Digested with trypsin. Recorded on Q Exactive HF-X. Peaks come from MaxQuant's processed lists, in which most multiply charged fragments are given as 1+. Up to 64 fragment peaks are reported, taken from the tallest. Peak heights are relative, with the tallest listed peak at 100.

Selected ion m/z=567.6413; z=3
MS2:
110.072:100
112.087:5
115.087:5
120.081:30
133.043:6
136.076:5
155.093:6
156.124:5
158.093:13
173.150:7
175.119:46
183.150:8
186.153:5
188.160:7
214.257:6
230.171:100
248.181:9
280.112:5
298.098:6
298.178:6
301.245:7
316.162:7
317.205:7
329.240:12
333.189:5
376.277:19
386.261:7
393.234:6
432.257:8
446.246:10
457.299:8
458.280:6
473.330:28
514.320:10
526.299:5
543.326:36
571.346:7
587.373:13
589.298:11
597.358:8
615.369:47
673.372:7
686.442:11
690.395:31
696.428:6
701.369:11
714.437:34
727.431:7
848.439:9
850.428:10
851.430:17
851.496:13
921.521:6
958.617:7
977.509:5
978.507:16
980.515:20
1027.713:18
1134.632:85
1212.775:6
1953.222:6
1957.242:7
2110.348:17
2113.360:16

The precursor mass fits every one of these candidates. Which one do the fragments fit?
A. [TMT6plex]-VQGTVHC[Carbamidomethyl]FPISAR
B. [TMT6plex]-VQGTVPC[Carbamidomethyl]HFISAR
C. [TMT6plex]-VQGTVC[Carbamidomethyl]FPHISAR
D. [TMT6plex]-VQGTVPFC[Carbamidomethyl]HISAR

A
Matched b and y ion counts: 11 for A, 7 for B, 7 for C and 7 for D.

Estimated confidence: high
Annotation:
- H immonium, 110.072
- R-NH3 immonium, 112.087
- F immonium, 120.081
- C(cam) immonium, 133.043
- y1-NH3, 158.093
- y1, 175.119
- intact tag, 230.171
- int HC[Carbamidomethyl], 298.098
- int PIS, 298.178
- a1, 301.245
- y3-NH3, 316.162
- b1, 329.240
- y3, 333.189
- b2, 457.299
- b3, 514.320
- y5-NH3, 526.299
- y5, 543.326
- a4, 587.373
- b4-H2O, 597.358
- b4, 615.369
- y6-NH3, 673.372
- a5, 686.442
- y6, 690.395
- b5-H2O, 696.428
- b5, 714.437
- y7, 850.428
- b6, 851.496